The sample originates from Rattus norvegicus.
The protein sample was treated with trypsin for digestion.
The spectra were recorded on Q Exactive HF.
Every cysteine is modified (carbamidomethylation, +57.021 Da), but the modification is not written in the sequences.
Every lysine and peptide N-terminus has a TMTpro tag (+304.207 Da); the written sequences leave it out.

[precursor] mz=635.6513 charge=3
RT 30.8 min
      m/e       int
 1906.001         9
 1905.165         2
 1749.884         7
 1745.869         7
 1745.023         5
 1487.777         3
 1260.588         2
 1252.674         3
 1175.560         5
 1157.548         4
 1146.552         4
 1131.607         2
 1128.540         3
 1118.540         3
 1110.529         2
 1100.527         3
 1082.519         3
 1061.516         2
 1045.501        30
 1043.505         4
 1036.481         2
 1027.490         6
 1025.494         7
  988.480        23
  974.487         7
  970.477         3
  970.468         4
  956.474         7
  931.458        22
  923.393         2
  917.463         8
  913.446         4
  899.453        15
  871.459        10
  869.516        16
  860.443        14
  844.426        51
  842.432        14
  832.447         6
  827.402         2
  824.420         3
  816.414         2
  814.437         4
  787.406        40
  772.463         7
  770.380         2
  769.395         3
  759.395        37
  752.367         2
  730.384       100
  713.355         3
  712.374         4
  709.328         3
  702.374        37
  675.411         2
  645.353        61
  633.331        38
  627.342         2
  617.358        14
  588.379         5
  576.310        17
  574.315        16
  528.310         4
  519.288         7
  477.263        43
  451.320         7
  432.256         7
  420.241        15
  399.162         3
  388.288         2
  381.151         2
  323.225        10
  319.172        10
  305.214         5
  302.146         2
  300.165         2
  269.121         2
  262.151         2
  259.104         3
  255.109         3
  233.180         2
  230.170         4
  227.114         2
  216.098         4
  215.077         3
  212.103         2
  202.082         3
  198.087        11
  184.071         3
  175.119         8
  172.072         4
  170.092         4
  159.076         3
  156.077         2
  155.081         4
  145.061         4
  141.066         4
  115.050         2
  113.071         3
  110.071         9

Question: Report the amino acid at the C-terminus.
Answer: Arginine, R.

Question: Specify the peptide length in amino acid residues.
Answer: Length: 20 residues.

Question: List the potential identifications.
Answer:
#1 DGPAGGTGGSGGPGGSLGSR (prob. 0.99)

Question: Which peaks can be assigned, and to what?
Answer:
  115.050 int GG
  141.066 int GT-H2O
  145.061 int GS
  155.081 int GP
  159.076 int GT
  175.119 y1
  184.071 int GGS-H2O
  198.087 int GGT-H2O
  202.082 int GGS
  212.103 int GGP
  216.098 int GGT
  259.104 int GGSG
  262.151 y2
  302.146 y3-NH3
  305.214 cleaved tag
  319.172 y3
  420.241 b1
  432.256 y4
  477.263 b2
  519.288 y5
  574.315 b3
  576.310 y6
  617.358 a4
  627.342 b4-H2O
  633.331 y7
  645.353 b4
  702.374 b5
  712.374 y8-H2O
  713.355 y8-NH3
  730.384 y8
  759.395 b6
  769.395 y9-H2O
  770.380 y9-NH3
  787.406 y9
  827.402 y10-NH3
  832.447 a7
  842.432 b7-H2O
  844.426 y10
  860.443 b7
  899.453 b8-H2O
  913.446 y11-H2O
  917.463 b8
  931.458 y11
  956.474 b9-H2O
  970.468 y12-H2O
  974.487 b9
  988.480 y12
  1027.490 y13-H2O
  1043.505 b10-H2O
  1045.501 y13
  1061.516 b10
  1100.527 b11-H2O
  1118.540 b11
  1128.540 y14-H2O
  1146.552 y14
  1157.548 b12-H2O
  1175.560 b12
  1260.588 y16

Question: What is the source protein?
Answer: SH3 and multiple ankyrin repeat domains protein 1 (Shank1, Q9WV48), residues 525 to 544.

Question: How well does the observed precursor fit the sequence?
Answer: Referenced to the computed m/z of 635.6509, the error is +0.6 ppm.